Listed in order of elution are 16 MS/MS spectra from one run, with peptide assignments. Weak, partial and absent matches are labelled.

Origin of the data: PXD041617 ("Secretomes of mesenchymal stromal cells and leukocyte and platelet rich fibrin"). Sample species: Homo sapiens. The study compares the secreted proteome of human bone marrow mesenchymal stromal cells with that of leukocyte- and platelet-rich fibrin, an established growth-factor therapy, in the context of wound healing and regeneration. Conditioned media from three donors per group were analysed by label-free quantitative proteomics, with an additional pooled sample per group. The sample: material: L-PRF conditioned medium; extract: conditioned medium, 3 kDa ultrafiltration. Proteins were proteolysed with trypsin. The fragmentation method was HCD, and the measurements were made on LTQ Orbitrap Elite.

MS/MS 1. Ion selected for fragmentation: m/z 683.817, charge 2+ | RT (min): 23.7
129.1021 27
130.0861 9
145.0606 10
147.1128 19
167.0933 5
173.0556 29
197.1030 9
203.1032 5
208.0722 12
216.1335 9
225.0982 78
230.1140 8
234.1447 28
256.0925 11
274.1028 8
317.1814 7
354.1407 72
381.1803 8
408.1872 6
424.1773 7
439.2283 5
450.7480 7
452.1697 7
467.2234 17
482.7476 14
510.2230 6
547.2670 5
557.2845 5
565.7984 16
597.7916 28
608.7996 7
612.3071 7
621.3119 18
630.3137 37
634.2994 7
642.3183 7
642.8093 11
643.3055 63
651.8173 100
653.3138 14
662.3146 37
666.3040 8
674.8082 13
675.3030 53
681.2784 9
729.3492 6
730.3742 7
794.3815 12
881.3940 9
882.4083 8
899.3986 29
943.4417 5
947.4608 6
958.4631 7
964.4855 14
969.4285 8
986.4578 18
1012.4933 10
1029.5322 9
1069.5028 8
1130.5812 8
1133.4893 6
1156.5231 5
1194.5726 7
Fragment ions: 147.11 (y(1) +K), 234.14 (y(2) +S), 381.18 (y(3) +M(ox)), 510.22 (y(4) +E), 794.38 (y(6) +RQ), 964.49 (y(8) +GL), 482.75 (y(8)^2+), 547.27 (y(9)^2+ +E), 1194.57 (y(10) +T), 597.79 (y(10)^2+), 173.06 (b(1) +(carb)-E), 274.10 (b(2) +T), 729.35 (b(6)), 986.46 (b(8) +QE), 1133.49 (b(9) +M(ox)), 129.10 (y(1)-H2O), 130.09 (y(1)-NH3), 216.13 (y(2)-H2O), 317.18 (y(3)-CH4SO), 947.46 (y(8)-NH3), 450.75 (y(8)-CH4SO^2+), 1029.53 (y(9)-CH4SO), 1130.58 (y(10)-CH4SO), 256.09 (b(2)-H2O), 969.43 (b(8)-NH3), 1156.52 (b(10)-CH4SO), 145.06 (a(1)), 958.46 (a(8)), 651.82 (p-CH4SO^2+), 674.81 (p-H2O^2+), 675.30 (p-NH3^2+)
Best candidate: (carb)-ETEGLRQEM(ox)SK (0.85)
PTMs: carbamylation on the N-terminus and oxidation on M9
Precursor neutral mass: 1365.619 Da
Order taken from the database: G4-L5

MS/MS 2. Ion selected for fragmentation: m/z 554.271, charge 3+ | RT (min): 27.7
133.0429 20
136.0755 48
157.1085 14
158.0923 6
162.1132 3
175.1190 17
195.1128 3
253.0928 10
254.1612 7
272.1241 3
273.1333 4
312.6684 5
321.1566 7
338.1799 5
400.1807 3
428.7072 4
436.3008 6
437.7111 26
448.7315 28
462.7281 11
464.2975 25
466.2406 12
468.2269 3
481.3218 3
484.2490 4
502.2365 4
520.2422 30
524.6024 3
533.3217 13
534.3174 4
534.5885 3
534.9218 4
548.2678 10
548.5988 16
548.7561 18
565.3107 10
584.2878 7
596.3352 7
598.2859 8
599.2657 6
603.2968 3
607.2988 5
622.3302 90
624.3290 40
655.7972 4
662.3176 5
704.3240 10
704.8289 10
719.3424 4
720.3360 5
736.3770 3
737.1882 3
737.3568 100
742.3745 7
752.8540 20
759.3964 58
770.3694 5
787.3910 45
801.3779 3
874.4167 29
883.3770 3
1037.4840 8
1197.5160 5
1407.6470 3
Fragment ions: 175.12 (y(1) +R), 338.18 (y(2) +Y), 466.24 (y(3) +Q), 565.31 (y(4) +V), 622.33 (y(5) +G), 737.36 (y(6) +N(deam)), 874.42 (y(7) +H), 437.71 (y(7)^2+), 1037.48 (y(8) +Y), 1197.52 (y(9) +C(cam)), 655.80 (y(10)^2+ +L), 1407.65 (y(11) +P), 704.32 (y(11)^2+), 752.85 (y(12)^2+ +P), 502.24 (y(12)^3+), 254.16 (b(2) +RP), 464.30 (b(4) +PL), 624.33 (b(5) +C(cam)), 312.67 (b(5)^2+), 787.39 (b(6) +Y), 462.73 (b(7)^2+ +H), 520.24 (b(8)^2+ +N(deam)), 548.76 (b(9)^2+ +G), 598.29 (b(10)^2+ +V), 662.32 (b(11)^2+ +Q), 157.11 (y(1)-H2O), 158.09 (y(1)-NH3), 321.16 (y(2)-NH3), 720.34 (y(6)-NH3), 607.30 (b(5)-NH3), 770.37 (b(6)-NH3), 436.30 (a(4)), 596.34 (a(5)), 759.40 (a(6)), 548.27 (p-H2O^3+), 548.60 (p-NH3^3+), 195.11 (int PP), 253.09 (int HN(deam)), 272.12 (int N(deam)GV), 400.18 (int N(deam)GVQ), 468.23 (int PPLC(cam)), 133.04 (Imm-C(cam)), 136.08 (Imm-Y), 704.83 (y(11)^2+ isotope)
Best candidate: RPPLC(cam)YHN(deam)GVQYR (0.99)
PTMs: carbamidomethylation on C5 and deamidation on N8
Precursor neutral mass: 1659.791 Da
Order taken from the database: none

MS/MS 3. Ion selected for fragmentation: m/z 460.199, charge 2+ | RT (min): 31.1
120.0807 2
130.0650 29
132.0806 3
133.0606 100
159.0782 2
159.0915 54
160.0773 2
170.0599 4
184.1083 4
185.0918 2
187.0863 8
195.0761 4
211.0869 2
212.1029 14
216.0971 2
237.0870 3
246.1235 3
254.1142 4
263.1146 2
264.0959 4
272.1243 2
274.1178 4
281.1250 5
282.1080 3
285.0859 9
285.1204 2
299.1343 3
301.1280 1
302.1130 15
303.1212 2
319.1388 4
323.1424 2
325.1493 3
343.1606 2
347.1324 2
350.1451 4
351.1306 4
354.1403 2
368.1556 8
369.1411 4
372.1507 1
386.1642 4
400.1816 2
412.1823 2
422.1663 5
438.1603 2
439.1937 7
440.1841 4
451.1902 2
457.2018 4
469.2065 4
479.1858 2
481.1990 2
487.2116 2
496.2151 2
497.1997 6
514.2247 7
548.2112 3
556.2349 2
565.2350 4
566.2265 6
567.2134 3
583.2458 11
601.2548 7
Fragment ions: 133.06 (y(1) +N), 319.14 (y(2) +W), 212.10 (b(2) +NP), 299.13 (b(3) +S), 386.16 (b(4) +S), 457.20 (b(5) +A), 514.22 (b(6) +G), 601.25 (b(7) +S), 301.13 (y(2)-H2O), 302.11 (y(2)-NH3), 195.08 (b(2)-NH3), 281.13 (b(3)-H2O), 282.11 (b(3)-NH3), 368.16 (b(4)-H2O), 369.14 (b(4)-NH3), 439.19 (b(5)-H2O), 496.22 (b(6)-H2O), 497.20 (b(6)-NH3), 583.25 (b(7)-H2O), 184.11 (a(2)), 451.19 (p-H2O^2+), 185.09 (int PS), 216.10 (int SAG), 246.12 (int SW-CO), 254.11 (int PSS-H2O), 272.12 (int PSS), 274.12 (int SW), 343.16 (int PSSA), 400.18 (int PSSAG), 487.21 (int PSSAGS), 159.09 (Imm-W)
Best candidate: NPSSAGSWN (0.99)
PTMs: none
Precursor neutral mass: 918.383 Da
Order taken from the database: N1-P2

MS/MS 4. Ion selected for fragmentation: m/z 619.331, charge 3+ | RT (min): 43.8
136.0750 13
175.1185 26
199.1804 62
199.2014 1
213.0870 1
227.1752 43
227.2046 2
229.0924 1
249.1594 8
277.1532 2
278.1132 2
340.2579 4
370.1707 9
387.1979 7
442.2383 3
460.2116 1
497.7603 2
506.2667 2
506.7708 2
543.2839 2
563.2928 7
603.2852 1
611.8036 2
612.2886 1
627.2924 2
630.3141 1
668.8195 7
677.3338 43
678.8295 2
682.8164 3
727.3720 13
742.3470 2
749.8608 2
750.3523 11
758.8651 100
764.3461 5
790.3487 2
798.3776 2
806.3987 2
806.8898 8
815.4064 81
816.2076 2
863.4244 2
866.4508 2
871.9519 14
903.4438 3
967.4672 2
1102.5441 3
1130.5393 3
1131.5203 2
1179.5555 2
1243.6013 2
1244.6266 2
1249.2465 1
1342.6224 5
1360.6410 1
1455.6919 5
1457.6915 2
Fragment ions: 175.12 (y(1) +R), 387.20 (y(3) +PD), 543.28 (y(5) +GV), 677.33 (y(12)^2+), 758.87 (y(13)^2+ +Y), 815.41 (y(14)^2+ +I), 871.95 (y(15)^2+ +L), 227.18 (b(2) +LL), 340.26 (b(3) +I), 370.17 (y(3)-NH3), 668.82 (y(12)-NH3^2+), 749.86 (y(13)-H2O^2+), 750.35 (y(13)-NH3^2+), 806.40 (y(14)-H2O^2+), 806.89 (y(14)-NH3^2+), 863.42 (y(15)-NH3^2+), 199.18 (a(2)), 213.09 (int PD), 249.16 (int IY-CO), 277.15 (int IY), 136.08 (Imm-Y)
Best candidate: LLIYSASYRYT(-h2o)GVPDR (0.15); LLIYS(-h2o)ASYRYTGVPDR (0.10); LLIYSAS(-h2o)YRYTGVPDR (0.10)
Precursor neutral mass: 1854.971 Da

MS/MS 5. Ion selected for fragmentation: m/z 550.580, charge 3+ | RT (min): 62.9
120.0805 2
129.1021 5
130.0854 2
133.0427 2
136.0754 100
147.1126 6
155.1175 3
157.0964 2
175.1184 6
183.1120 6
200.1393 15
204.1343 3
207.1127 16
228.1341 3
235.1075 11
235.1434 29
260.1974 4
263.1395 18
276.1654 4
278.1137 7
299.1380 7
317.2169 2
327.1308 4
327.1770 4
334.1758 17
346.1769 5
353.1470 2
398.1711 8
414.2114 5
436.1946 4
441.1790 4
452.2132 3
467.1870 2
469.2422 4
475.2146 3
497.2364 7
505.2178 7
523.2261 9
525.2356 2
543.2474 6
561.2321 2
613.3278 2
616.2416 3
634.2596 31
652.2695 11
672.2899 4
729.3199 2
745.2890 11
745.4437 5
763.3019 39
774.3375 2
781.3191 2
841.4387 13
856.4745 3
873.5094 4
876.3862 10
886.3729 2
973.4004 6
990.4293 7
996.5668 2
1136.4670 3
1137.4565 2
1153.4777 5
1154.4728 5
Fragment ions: none
Best candidate: none found
Precursor neutral mass: 1648.718 Da

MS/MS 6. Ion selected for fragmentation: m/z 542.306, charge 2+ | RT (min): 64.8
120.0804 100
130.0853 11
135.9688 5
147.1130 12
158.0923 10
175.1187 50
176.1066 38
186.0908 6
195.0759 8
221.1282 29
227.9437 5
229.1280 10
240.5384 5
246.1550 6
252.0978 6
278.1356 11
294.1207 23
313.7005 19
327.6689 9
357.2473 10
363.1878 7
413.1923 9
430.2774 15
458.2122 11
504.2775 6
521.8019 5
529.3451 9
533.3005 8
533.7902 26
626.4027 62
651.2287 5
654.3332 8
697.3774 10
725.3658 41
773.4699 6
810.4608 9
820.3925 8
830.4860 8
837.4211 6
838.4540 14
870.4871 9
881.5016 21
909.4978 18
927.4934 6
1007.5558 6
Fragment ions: 175.12 (y(1) +R), 246.16 (y(2) +A), 430.28 (y(4) +AL), 529.35 (y(5) +V), 626.40 (y(6) +P), 313.70 (y(6)^2+), 773.47 (y(7) +F), 830.49 (y(8) +G), 927.49 (y(9) +N(-nh3)), 458.21 (b(4)), 278.14 (b(5)^2+ +P), 654.33 (b(6) +V), 327.67 (b(6)^2+), 725.37 (b(7) +A), 363.19 (b(7)^2+), 838.45 (b(8) +L), 909.50 (b(9) +A), 158.09 (y(1)-NH3), 229.13 (y(2)-NH3), 294.12 (b(3)-NH3), 697.38 (a(7)), 810.46 (a(8)), 881.50 (a(9)), 533.30 (p-H2O^2+), 533.79 (p-NH3^2+), 120.08 (Imm-F)
Best candidate: RN(-nh3)GFPVALAR (0.75)
Precursor neutral mass: 1082.597 Da

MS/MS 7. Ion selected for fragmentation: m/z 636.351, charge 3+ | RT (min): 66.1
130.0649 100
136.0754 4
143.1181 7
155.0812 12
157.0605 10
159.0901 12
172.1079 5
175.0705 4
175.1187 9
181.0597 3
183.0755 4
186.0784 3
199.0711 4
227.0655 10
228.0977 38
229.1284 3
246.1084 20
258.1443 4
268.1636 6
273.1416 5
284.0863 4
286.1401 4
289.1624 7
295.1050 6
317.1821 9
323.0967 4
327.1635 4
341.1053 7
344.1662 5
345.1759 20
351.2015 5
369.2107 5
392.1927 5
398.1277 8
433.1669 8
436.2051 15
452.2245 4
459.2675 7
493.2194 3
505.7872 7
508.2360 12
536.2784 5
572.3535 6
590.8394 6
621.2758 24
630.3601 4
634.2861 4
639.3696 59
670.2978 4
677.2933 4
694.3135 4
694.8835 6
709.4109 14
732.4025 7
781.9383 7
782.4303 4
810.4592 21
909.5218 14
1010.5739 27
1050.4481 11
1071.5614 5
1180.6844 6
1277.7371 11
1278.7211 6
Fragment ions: 175.12 (y(1) +R), 289.16 (y(2) +N), 459.27 (y(4) +AV), 572.35 (y(5) +L), 709.41 (y(6) +H), 810.46 (y(7) +T), 909.52 (y(8) +V), 1010.57 (y(9) +T), 505.79 (y(9)^2+), 1180.68 (y(11) +GI), 590.84 (y(11)^2+), 1277.74 (y(12) +P), 639.37 (y(12)^2+), 732.40 (y(14)^2+ +GE), 781.94 (y(15)^2+ +V), 175.07 (b(2) +SS), 246.11 (b(3) +A), 345.18 (b(4) +V), 630.36 (y(12)-H2O^2+), 694.88 (y(13)-H2O^2+), 157.06 (b(2)-H2O), 228.10 (b(3)-H2O), 327.16 (b(4)-H2O), 317.18 (a(4)), 155.08 (int PG), 258.14 (int SAV), 268.16 (int PGI), 286.14 (int VGE), 369.21 (int PGIT)
Best candidate: SSAVVGEPGITVTHLAVNR (0.99)
PTMs: none
Precursor neutral mass: 1906.031 Da
Order taken from the database: G6-E7, G9-I10, A16-V17

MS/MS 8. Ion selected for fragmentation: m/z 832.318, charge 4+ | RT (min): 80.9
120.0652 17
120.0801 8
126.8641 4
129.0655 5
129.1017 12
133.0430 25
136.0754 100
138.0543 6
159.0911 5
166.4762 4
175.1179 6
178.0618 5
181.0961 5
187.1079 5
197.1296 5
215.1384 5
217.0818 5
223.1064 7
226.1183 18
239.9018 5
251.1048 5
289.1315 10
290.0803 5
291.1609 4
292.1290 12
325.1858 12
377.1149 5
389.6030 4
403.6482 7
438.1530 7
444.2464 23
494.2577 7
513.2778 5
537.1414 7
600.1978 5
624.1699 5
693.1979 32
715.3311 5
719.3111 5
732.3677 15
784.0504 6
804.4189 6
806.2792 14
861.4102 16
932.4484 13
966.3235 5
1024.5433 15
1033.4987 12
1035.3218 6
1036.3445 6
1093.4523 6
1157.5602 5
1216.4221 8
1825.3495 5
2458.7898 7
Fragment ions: 120.07 (y(1) +T), 444.25 (y(4) +PQV), 732.37 (y(6) +C(cam)K), 861.41 (y(7) +E), 932.45 (y(8) +A), 1033.50 (y(9) +T), 693.20 (b(5)), 806.28 (b(6) +L), 966.32 (b(7) +C(cam)), 1216.42 (b(9) +SY), 715.33 (y(6)-NH3), 1035.32 (b(8)-H2O), 133.04 (a(1)), 217.08 (int TD), 223.11 (int SY-CO), 226.12 (int PQ), 251.10 (int SY), 289.13 (int C(cam)K), 290.08 (int EC(cam)), 292.13 (int YQ), 325.19 (int PQV), 377.11 (int C(cam)TD), 537.14 (int C(cam)C(cam)TD), 136.08 (Imm-Y)
Best candidate: C(cam)QC(cam)DELC(cam)SYYQSC(cam)C(cam)TDYTAEC(cam)KPQVT (0.90)
PTMs: carbamidomethylation on C1, carbamidomethylation on C3, carbamidomethylation on C7, carbamidomethylation on C13, carbamidomethylation on C14 and carbamidomethylation on C21
Precursor neutral mass: 3325.243 Da
Order taken from the database: C1-E5, S8-Y9, Y10-Y17, C21-K22, P23-V25

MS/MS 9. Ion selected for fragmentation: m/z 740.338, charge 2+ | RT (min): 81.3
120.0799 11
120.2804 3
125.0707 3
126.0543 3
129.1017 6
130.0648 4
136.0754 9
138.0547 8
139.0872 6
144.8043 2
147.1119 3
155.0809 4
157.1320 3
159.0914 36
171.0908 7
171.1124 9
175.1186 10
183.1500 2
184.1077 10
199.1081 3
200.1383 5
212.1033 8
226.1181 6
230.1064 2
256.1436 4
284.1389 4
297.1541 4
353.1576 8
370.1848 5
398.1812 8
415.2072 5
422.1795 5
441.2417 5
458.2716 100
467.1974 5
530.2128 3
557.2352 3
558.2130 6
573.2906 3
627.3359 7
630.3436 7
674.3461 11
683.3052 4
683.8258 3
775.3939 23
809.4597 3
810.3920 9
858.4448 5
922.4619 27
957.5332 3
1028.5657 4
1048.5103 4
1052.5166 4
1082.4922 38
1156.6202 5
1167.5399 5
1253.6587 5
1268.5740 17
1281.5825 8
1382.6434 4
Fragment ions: 175.12 (y(1) +R), 458.27 (y(4) +PSV), 674.35 (y(6) +TD), 775.39 (y(7) +T), 922.46 (y(8) +F), 1082.49 (y(9) +C(cam)), 1268.57 (y(10) +W), 212.10 (b(2) +(cam)-GP), 398.18 (b(3) +W), 558.21 (b(4) +C(cam)), 441.24 (y(4)-NH3), 184.11 (a(2)), 370.18 (a(3)), 256.14 (int PW-CO), 284.14 (int PW), 120.08 (Imm-F), 159.09 (Imm-W)
Best candidate: (cam)-GPWC(cam)FTTDPSVR (0.70)
Precursor neutral mass: 1478.661 Da

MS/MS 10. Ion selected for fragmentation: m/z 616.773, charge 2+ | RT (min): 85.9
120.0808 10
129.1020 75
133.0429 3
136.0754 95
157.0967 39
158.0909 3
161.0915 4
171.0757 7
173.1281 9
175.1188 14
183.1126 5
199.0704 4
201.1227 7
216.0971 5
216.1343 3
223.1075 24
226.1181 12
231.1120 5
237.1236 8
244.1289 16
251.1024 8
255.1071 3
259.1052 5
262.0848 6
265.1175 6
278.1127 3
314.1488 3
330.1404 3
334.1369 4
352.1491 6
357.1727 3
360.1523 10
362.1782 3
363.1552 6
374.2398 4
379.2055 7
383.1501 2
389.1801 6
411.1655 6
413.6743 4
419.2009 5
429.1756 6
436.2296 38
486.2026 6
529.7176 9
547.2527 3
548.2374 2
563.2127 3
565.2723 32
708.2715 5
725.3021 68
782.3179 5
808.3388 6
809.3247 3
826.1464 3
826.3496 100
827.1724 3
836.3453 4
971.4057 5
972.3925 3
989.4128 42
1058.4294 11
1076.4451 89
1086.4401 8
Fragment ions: 175.12 (y(1) +R), 379.21 (y(3) +GF), 436.23 (y(4) +G), 565.27 (y(5) +E), 725.30 (y(6) +C(cam)), 363.16 (y(6)^2+), 826.35 (y(7) +T), 413.67 (y(7)^2+), 989.41 (y(8) +Y), 1076.45 (y(9) +S), 157.10 (b(1) +(carb)-L), 244.13 (b(2) +S), 1058.43 (b(9)), 158.09 (y(1)-NH3), 362.18 (y(3)-NH3), 419.20 (y(4)-NH3), 708.27 (y(6)-NH3), 808.34 (y(7)-H2O), 809.32 (y(7)-NH3), 971.41 (y(8)-H2O), 972.39 (y(8)-NH3), 486.20 (y(8)-H2O^2+), 529.72 (y(9)-H2O^2+), 226.12 (b(2)-H2O), 389.18 (b(3)-H2O), 129.10 (a(1)), 216.13 (a(2)), 223.11 (int SY-CO), 237.12 (int YT-CO), 251.10 (int SY), 262.08 (int TC(cam)), 265.12 (int YT), 334.14 (int SYT-H2O), 352.15 (int SYT), 120.08 (Imm-F), 133.04 (Imm-C(cam)), 136.08 (Imm-Y)
Best candidate: (carb)-LSYTC(cam)EGGFR (0.85)
PTMs: carbamylation on the N-terminus and carbamidomethylation on C5
Precursor neutral mass: 1231.531 Da
Order taken from the database: G8-F9

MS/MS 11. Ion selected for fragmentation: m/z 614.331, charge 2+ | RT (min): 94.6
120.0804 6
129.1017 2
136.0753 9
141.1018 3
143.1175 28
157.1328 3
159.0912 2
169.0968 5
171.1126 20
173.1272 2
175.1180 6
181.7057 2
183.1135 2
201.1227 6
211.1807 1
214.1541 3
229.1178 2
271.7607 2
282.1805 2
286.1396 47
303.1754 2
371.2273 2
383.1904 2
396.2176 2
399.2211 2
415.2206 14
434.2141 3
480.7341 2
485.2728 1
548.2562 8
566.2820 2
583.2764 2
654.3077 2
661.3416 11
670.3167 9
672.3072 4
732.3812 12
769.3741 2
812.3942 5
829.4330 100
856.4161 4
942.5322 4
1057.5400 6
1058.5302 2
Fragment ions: 175.12 (y(1) +R), 303.18 (y(2) +Q), 434.21 (y(3) +M), 548.26 (y(4) +N), 661.34 (y(5) +L), 732.38 (y(6) +A), 829.43 (y(7) +P), 415.22 (y(7)^2+), 942.53 (y(8) +L), 1057.54 (y(9) +D), 171.11 (b(2) +GL), 286.14 (b(3) +D), 399.22 (b(4) +L), 812.39 (y(7)-NH3), 143.12 (a(2)), 371.23 (a(4)), 141.10 (int PA-CO), 169.10 (int PA), 201.12 (int LD-CO), 229.12 (int LD), 282.18 (int LPA)
Best candidate: GLDLPALNMQR (0.99)
PTMs: none
Precursor neutral mass: 1226.647 Da
Order taken from the database: G1-L2

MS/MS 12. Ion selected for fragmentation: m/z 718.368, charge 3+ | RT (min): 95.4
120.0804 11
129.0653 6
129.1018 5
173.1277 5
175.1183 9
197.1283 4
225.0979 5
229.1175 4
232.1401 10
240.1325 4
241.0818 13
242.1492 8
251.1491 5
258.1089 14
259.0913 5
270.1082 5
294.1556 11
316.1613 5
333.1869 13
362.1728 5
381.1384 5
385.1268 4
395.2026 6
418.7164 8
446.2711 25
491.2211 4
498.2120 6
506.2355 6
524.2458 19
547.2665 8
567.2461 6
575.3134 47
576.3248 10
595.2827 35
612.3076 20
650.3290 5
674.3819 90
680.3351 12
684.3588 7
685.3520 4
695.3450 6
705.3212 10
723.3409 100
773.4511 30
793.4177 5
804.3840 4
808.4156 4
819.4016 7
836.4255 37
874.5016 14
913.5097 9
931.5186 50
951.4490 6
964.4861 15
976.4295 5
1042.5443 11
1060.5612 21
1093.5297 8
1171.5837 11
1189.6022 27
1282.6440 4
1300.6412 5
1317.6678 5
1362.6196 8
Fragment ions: 175.12 (y(1) +R), 232.14 (y(2) +G), 333.19 (y(3) +T), 446.27 (y(4) +L), 575.31 (y(5) +E), 674.38 (y(6) +V), 773.45 (y(7) +V), 874.50 (y(8) +T), 931.52 (y(9) +G), 1060.56 (y(10) +E), 1189.60 (y(11) +E), 1317.67 (y(12) +Q), 294.16 (b(2) +(carb)-LH), 395.20 (b(3) +T), 524.25 (b(4) +E), 595.28 (b(5) +A), 723.34 (b(6) +Q), 362.17 (b(6)^2+), 836.43 (b(7) +I), 418.72 (b(7)^2+), 964.49 (b(8) +Q), 1093.53 (b(9) +E), 547.27 (b(9)^2+), 316.16 (y(3)-NH3), 913.51 (y(9)-H2O), 1042.54 (y(10)-H2O), 1171.58 (y(11)-H2O), 1300.64 (y(12)-NH3), 650.33 (y(12)-H2O^2+), 506.24 (b(4)-H2O), 819.40 (b(7)-NH3), 1362.62 (b(12)-H2O), 129.10 (a(1)), 695.35 (a(6)), 229.12 (int VE), 241.08 (int EE-H2O), 242.15 (int QI), 258.11 (int QE), 259.09 (int EE)
Best candidate: (carb)-LHTEAQIQEEGTVVELTGR (0.90)
PTMs: carbamylation on the N-terminus
Precursor neutral mass: 2152.082 Da
Order taken from the database: L1-H2

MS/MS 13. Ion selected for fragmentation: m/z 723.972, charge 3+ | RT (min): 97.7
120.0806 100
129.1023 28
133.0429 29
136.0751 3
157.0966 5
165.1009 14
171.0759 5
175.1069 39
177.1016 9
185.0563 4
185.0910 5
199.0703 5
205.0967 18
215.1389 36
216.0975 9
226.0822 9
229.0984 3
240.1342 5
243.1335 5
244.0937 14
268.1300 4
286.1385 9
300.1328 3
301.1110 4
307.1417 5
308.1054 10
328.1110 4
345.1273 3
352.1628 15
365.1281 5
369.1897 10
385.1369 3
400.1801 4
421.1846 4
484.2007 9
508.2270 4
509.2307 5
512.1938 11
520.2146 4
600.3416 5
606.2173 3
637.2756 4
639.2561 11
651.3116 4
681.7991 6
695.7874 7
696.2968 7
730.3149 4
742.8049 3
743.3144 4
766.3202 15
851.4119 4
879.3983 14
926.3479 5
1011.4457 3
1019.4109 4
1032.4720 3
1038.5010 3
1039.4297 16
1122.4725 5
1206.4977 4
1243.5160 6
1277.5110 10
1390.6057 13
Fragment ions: 175.11 (y(2) +GV), 205.10 (b(2) +FG), 352.16 (b(3) +F), 512.19 (b(4) +C(cam)), 1019.41 (b(9)), 1277.51 (b(11) +EE), 639.26 (b(11)^2+), 1390.61 (b(12) +I), 695.79 (b(12)^2+), 157.10 (y(2)-H2O), 286.14 (y(3)-H2O), 400.18 (y(4)-H2O), 177.10 (a(2)), 484.20 (a(4)), 301.11 (int NEG), 365.13 (int GFC(cam)), 509.23 (int HEEI), 637.28 (int PMAAHE), 120.08 (Imm-F), 133.04 (Imm-C(cam))
Best candidate: FGFC(cam)PMAAHEEIC(cam)TTNEGV (0.90)
PTMs: carbamidomethylation on C4 and carbamidomethylation on C13
Precursor neutral mass: 2168.894 Da
Order taken from the database: F1-G2, P5-H9, C13-E17, G18-V19

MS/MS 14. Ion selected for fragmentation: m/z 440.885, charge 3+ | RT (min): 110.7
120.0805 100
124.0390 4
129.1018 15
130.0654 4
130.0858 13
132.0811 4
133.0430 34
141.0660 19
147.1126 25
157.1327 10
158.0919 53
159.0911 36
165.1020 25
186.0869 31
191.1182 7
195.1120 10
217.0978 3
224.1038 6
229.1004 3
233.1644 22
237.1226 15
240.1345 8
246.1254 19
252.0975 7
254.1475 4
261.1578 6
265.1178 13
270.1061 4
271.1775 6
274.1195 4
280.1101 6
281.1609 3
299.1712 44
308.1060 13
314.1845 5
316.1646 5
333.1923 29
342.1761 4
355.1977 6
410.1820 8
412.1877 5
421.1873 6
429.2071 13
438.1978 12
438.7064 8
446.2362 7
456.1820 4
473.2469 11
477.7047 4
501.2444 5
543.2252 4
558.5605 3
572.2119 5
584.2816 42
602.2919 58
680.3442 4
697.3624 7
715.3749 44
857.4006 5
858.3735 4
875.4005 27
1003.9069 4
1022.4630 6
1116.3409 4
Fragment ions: 147.11 (y(1) +K), 333.19 (y(2) +W), 473.25 (y(4) +S(-h2o)A), 602.29 (y(5) +E), 715.37 (y(6) +L), 875.40 (y(7) +C(cam)), 1022.46 (y(8) +F), 186.09 (b(2) +NA), 299.17 (b(3) +L), 446.24 (b(4) +F), 129.10 (y(1)-H2O), 130.09 (y(1)-NH3), 316.16 (y(2)-NH3), 584.28 (y(5)-H2O), 697.36 (y(6)-H2O), 857.40 (y(7)-H2O), 858.37 (y(7)-NH3), 281.16 (b(3)-H2O), 429.21 (b(4)-NH3), 158.09 (a(2)), 271.18 (a(3)), 141.07 (int S(-h2o)A), 233.16 (int LF-CO), 246.13 (int C(cam)L-CO), 252.10 (int ES(-h2o)A-H2O), 261.16 (int LF), 270.11 (int ES(-h2o)A), 274.12 (int C(cam)L), 280.11 (int FC(cam)-CO), 308.11 (int FC(cam)), 421.19 (int LFC(cam)), 120.08 (Imm-F), 133.04 (Imm-C(cam)), 159.09 (Imm-W)
Best candidate: NALFC(cam)LES(-h2o)AWK (0.75); NALFC(cam)LE(-h2o)SAWK (0.10)
Precursor neutral mass: 1319.633 Da

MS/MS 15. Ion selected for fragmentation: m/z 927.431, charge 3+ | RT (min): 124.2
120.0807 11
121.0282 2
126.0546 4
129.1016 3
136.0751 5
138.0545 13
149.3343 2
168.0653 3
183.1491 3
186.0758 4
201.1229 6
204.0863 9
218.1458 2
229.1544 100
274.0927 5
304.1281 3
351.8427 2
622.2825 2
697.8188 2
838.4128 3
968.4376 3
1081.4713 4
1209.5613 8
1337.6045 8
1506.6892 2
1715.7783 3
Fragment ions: 229.15 (y(2) +PI), 838.41 (b(8)), 1081.47 (b(10) +EN), 1209.56 (b(11) +Q), 1337.60 (b(12) +Q), 697.82 (b(13)^2+ +G), 1715.78 (b(16) +SFS), 201.12 (a(2)), 120.08 (Imm-F)
Best candidate: DLTSLGHNENQQGSFSSQGGSSFSVPI (0.90)
PTMs: none
Precursor neutral mass: 2779.271 Da
Order taken from the database: D1-N8, E9-N10, S14-S16, S17-V25, P26-I27

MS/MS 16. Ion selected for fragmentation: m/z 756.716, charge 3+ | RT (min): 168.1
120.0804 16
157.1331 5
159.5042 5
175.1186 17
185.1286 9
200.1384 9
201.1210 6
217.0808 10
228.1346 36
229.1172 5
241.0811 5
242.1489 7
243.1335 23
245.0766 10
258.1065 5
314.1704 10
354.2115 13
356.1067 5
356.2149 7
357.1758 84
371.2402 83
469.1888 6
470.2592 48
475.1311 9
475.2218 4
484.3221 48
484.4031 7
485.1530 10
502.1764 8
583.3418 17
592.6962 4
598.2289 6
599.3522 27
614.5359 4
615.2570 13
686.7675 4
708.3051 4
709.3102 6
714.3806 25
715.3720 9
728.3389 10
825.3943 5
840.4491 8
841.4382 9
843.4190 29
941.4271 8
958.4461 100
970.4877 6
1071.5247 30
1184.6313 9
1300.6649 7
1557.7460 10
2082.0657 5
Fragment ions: 175.12 (y(1) +R), 371.24 (y(3) +PV), 484.32 (y(4) +I), 599.35 (y(5) +D), 714.38 (y(6) +D), 843.42 (y(7) +E), 958.45 (y(8) +D), 1071.52 (y(9) +I), 1184.63 (y(10) +L), 1557.75 (y(13) +EED), 228.13 (b(2) +(carb)-AL), 357.18 (b(3) +E), 470.26 (b(4) +I), 583.34 (b(5) +L), 840.45 (b(7) +QE), 354.21 (y(3)-NH3), 825.39 (y(7)-H2O), 941.43 (y(8)-NH3), 200.14 (a(2)), 201.12 (int DL-CO), 217.08 (int ED-CO), 229.12 (int DL), 242.15 (int LQ), 243.13 (int LE), 245.08 (int ED), 258.11 (int QE), 356.21 (int LEI), 475.13 (int DEDD), 502.18 (int QEED)
Best candidate: (carb)-ALEILQEEDLIDEDDIPVR (0.90)
PTMs: carbamylation on the N-terminus
Precursor neutral mass: 2267.126 Da
Order taken from the database: A1-L2, E8-D9, P17-V18